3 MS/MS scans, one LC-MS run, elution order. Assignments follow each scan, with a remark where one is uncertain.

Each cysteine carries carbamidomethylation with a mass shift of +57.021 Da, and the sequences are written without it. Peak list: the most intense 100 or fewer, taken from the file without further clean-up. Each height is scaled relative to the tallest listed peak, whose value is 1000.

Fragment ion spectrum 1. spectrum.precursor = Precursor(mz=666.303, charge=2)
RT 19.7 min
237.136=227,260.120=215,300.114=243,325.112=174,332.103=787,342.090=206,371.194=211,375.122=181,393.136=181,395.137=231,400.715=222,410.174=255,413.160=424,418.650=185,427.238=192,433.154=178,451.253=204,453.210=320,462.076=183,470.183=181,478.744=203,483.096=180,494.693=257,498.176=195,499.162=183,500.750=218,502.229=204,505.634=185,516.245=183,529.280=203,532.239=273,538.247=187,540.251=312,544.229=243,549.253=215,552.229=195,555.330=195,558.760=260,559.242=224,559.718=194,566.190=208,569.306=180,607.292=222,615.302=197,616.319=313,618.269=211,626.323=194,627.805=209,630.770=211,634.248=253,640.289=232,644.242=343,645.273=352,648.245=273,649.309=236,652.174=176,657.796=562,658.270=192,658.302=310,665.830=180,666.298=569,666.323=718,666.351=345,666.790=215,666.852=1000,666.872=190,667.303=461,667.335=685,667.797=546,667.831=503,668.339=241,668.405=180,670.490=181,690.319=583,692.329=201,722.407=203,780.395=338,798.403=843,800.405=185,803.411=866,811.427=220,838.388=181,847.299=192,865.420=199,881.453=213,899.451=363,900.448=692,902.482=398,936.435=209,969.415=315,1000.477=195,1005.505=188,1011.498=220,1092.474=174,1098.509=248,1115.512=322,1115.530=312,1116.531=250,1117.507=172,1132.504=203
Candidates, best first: {"SEDTTQDSLHAK": "99%"}
Monoisotopic mass: 1330.6001 Da
Matched intensity: 21%
Measured neutral mass: 1330.591 Da
Termini: one end was not made by the enzyme
Labelled peaks: 332.103 [b3]; 433.154 [b4]; 500.750 [y9^2]; 549.253 [y10-H2O^2]; 555.330 [y5]; 644.242 [b6-H2O]; 657.796 [prec-NH3^2]; 658.302 [prec-NH3^2 iso1]; 666.298 [prec^2]; 780.395 [y7-H2O]; 798.403 [y7]; 847.299 [b8-NH3]; 881.453 [y8-H2O]; 899.451 [y8]; 1098.509 [y10-NH3]; 1115.530 [y10]; 1116.531 [y10 iso1]

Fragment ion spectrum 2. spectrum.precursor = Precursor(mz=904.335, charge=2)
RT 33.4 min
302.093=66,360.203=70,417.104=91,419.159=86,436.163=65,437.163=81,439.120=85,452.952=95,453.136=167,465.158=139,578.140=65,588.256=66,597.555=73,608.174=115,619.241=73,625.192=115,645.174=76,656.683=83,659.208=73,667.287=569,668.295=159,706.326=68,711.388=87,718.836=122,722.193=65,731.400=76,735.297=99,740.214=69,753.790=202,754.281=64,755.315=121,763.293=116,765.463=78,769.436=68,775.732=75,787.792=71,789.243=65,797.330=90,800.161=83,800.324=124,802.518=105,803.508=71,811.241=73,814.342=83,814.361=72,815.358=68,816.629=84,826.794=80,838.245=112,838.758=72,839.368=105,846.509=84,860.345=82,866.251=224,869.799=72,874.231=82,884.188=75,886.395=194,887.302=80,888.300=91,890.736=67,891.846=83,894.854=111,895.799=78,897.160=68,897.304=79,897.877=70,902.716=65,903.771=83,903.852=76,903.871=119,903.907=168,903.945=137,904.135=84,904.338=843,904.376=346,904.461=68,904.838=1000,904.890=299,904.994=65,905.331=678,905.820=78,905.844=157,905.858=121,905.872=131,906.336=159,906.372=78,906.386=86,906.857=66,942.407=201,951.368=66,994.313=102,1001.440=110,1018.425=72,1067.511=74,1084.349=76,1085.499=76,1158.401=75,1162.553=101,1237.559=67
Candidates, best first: {"DGEYCDS[-18.0106]GGAFCFQGR": "70%", "DGEYCD[-18.0106]SGGAFCFQGR": "15%", "something else": "15%"}
Positional isomers that this scan does not fully resolve.
Measured neutral mass: 1806.655 Da
Labelled peaks, taking the likeliest candidate: 302.093 [b3]; 360.203 [y3]; 436.163 [int CFQ]; 437.163 [a4]; 465.158 [b4]; 625.192 [b5]; 667.287 [y5]; 668.295 [y5 iso1]; 722.193 [b6-H2O]; 740.214 [b6]; 753.790 [y13^2]; 797.330 [y6-NH3]; 814.361 [y6]; 815.358 [y6 iso1]; 866.251 [b8]; 904.338 [prec^2]; 904.838 [prec^2 iso1]; 905.331 [prec^2 iso2]; 942.407 [y8]; 994.313 [b10]

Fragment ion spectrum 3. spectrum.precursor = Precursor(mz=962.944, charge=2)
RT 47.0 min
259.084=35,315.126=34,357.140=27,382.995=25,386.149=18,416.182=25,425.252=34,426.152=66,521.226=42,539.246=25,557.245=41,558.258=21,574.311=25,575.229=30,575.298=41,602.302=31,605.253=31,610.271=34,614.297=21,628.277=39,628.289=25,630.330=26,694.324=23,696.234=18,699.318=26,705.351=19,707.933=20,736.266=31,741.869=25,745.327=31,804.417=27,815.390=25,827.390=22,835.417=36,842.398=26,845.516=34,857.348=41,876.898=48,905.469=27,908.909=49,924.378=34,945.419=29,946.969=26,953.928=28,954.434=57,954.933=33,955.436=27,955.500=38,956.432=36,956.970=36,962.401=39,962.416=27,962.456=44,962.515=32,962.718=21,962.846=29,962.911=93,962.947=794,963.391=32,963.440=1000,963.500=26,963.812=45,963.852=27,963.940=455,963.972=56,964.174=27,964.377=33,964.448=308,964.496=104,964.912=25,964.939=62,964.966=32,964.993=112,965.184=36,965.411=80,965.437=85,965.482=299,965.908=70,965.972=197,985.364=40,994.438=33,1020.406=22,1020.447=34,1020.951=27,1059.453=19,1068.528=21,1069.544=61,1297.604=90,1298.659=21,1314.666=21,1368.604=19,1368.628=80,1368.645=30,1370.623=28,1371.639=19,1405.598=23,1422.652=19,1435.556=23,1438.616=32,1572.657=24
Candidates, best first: {"GPSDSIANN[+0.9840]YSLMAQDLK": "60%", "GPSDSIAN[+0.9840]NYSLMAQDLK": "35%"}
Positional isomers that this scan does not fully resolve.
Measured neutral mass: 1923.873 Da
Labelled peaks, taking the likeliest candidate: 357.140 [b4]; 539.246 [b6-H2O]; 557.245 [b6]; 574.311 [y5]; 610.271 [b7-H2O]; 628.289 [b7]; 705.351 [y6]; 842.398 [y15^2]; 857.348 [b9]; 876.898 [y16-H2O^2]; 905.469 [y8]; 953.928 [prec-H2O^2]; 954.434 [prec-NH3^2]; 954.933 [prec-NH3^2 iso1]; 955.436 [prec-NH3^2 iso2]; 962.947 [prec^2]; 1020.447 [b10]; 1068.528 [y9]; 1297.604 [y11]; 1368.645 [y12]; 1405.598 [b14-NH3]

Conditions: Sample conditions: organism: Macaca fascicularis; material: sperm. Digest: trypsin. Instrument = timsTOF Pro.